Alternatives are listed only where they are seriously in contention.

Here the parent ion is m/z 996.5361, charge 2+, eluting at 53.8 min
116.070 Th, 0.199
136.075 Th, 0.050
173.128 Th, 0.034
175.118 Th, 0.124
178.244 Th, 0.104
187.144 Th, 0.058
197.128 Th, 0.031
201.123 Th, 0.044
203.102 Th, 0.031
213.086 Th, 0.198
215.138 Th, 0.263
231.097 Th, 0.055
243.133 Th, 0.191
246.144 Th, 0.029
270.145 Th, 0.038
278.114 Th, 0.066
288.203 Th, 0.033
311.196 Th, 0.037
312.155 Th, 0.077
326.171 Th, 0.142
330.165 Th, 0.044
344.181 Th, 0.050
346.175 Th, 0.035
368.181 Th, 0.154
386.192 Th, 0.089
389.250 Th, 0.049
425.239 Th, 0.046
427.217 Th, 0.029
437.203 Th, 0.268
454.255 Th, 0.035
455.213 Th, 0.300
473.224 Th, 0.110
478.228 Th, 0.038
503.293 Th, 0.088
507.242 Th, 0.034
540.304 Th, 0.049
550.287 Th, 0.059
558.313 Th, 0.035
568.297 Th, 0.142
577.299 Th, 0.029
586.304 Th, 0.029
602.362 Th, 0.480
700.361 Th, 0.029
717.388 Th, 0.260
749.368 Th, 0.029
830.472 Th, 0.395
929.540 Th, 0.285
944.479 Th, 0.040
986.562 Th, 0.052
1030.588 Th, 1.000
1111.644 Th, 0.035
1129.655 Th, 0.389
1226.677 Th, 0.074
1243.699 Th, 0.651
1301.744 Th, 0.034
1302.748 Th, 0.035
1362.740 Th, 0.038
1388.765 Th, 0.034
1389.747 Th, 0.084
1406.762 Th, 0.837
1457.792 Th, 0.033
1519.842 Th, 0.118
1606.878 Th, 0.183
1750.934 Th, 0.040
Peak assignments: 175.118 y1+, 288.203 y2+, 389.250 y3+, 503.293 y4+, 602.362 y5+, 717.388 y6+, 830.472 y7+, 929.540 y8+, 1030.588 y9+, 1129.655 y10+, 1243.699 y11+, 1406.762 y12+, 1519.842 y13+, 1606.878 y14+, 243.133 b2+, 386.192 b3+, 473.224 b4+, 586.304 b5+, 749.368 b6+, 700.361 y6-NH3+, 1111.644 y10-H2O+, 1226.677 y11-NH3+, 1389.747 y12-NH3+, 368.181 b3-H2O+, 455.213 b4-H2O+, 568.297 b5-H2O+, 944.479 b8-H2O+, 215.138 a2+, 558.313 a5+, 173.128 int SL-CO, 201.123 int SL, 203.102 int E(+14.02)S-CO, 213.086 int E(+14.02)S-H2O, 231.097 int E(+14.02)S, 278.114 int YN, 326.171 int IE(+14.02)S-H2O, 344.181 int IE(+14.02)S, 478.228 int SLYN, 507.242 int E(+14.02)SLY, 136.075 imm(Y)
Suggested sequence: EIE(+14.02)SLYNVTVLDVNTIR
Chance of being right: 85%
Also possible: something unlisted, 15%
Chemical formula: C88H146N22O30 | Calculated monoisotopic mass: 1991.0575 Da | Error: +0.1 ppm | Cleavages seen: 15 of 16 | From protein: Large ribosomal subunit protein uL23 (rplW, A0A2A6ED28) | Residues: 90-106 | Taxon: Prevotella intermedia | Stretches of unproven order: E1-I2

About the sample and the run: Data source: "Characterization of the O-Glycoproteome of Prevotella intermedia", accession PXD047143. Taxon: Prevotella intermedia ATCC 25611 = DSM 20706. Sample details: strain: ATCC 25611. Cleavage enzyme: trypsin. Spectrometer: Orbitrap Fusion Lumos.